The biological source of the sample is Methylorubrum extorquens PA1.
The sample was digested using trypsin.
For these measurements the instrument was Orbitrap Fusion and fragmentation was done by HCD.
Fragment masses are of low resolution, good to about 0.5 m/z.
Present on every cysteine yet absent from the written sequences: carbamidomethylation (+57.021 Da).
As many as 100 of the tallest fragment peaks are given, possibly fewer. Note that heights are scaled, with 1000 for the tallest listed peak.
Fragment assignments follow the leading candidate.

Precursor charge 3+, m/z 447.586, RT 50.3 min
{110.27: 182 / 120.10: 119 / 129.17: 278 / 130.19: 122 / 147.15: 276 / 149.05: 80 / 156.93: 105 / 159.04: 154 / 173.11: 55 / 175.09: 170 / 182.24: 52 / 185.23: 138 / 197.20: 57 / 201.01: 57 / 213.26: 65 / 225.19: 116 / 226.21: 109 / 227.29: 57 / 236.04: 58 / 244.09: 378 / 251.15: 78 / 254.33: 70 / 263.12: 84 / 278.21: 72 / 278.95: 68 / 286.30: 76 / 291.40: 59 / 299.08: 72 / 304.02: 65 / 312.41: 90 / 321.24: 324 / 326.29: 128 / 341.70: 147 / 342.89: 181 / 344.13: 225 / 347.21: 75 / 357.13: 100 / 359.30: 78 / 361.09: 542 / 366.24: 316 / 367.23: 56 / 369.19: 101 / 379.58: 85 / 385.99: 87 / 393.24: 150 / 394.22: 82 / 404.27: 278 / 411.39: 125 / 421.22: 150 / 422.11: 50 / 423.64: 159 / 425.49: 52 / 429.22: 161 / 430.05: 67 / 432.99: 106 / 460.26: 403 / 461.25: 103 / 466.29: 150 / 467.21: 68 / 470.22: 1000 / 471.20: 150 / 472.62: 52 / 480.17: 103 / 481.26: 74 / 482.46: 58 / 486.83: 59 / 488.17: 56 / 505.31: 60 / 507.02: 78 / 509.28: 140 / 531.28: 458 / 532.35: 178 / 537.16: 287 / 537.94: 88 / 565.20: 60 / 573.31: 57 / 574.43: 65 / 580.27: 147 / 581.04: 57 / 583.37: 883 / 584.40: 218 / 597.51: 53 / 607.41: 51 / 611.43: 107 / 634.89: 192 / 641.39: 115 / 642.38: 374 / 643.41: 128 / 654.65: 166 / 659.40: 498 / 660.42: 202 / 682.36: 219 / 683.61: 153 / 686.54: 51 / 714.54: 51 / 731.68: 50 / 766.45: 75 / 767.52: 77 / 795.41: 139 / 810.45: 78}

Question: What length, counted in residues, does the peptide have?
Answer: Residues: 11.

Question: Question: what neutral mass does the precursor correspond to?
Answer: 1339.736 Da, the result of (m/z minus 1.00728) times 3.

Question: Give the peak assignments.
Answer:
175.09  y1
361.09  y2
460.26  y3
531.28  y4
659.40  y5
470.22  b4
583.37  b5
682.36  b6
341.70  b6²⁺
810.45  b7
344.13  y2-NH3
159.04  imm. W
461.25  y3 13C
471.20  b4 13C
532.35  y4 13C
584.40  b5 13C
660.42  y5 13C

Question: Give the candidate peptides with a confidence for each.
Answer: TRPDIVQAVWR
Estimated probability: 0.99

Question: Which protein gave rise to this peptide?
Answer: Glycine dehydrogenase (decarboxylating) (gcvP, A0AAX3WJE4), residues 426 to 436.

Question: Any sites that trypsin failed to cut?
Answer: No, none.